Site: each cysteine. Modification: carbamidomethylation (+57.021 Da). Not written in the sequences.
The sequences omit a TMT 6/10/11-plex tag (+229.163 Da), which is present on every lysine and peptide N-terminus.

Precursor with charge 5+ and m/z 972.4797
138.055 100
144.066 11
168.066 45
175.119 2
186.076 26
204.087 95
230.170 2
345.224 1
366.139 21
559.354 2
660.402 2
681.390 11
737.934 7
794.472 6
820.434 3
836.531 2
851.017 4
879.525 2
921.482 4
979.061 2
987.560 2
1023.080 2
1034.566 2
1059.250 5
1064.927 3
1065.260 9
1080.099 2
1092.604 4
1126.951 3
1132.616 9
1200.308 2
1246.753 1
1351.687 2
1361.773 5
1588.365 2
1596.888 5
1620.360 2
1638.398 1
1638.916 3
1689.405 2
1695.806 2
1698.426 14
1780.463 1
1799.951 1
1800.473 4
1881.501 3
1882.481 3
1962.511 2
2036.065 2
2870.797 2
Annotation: y1 +R = 175.12, y3 +GL = 345.22, y5 +LT = 559.35, y6 +T = 660.40, y7 +C = 820.43, y8 +T = 921.48, y9 +L = 1034.57, b5 = 836.53, b9 = 1246.75, b10 +D = 1361.77, b10^2 = 681.39, b11^2 +L = 737.93, b12^2 +L = 794.47, b13^2 +L = 851.02, b14^2 +G = 879.53, b16^2 +SE = 987.56, b17^2 +A = 1023.08, b18^2 +N = 1080.10, b16-NH3^2 = 979.06, ox HexNAc fragment = 138.06, ox HexNAc fragment = 144.07, ox HexNAc-2H2O = 168.07, ox HexNAc-H2O = 186.08, ox HexNAc = 204.09, ox HexHexNAc = 366.14, Y0^3 = 1064.93, Y1^3 = 1132.62, Y2^3 = 1200.31, Y0^2 = 1596.89, Y1^2 = 1698.43, Y2^2 = 1799.95, intact tag = 230.17, Y0^3+i = 1065.26
Potential peptides:
#1 LSLHRPALEDLLLGSEAN(+1663.61)LTCTLTGLR via the M+2 peak 90%
Formula: C200[13C]4H344N43[15N]O88S; Monoisotopic mass: 4855.3621 Da; Bonds covered: 16 of 26; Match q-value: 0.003; Observed mass: 4857.362 Da (M+2 peak); Stretches of unproven order: L1-R5, P6-E9, S15-E16, L23-T24, G25-L26

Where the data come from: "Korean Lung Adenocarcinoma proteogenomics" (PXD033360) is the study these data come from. Source organism: Homo sapiens. Sample details: material: lung tissue; clinical group: never-smoker lung adenocarcinoma without EGFR or ALK alteration; extract: tryptic peptides, high-pH reversed-phase fraction, global proteome; fraction: 10. The proteins underwent trypsin digestion. Measured on Q Exactive (HCD).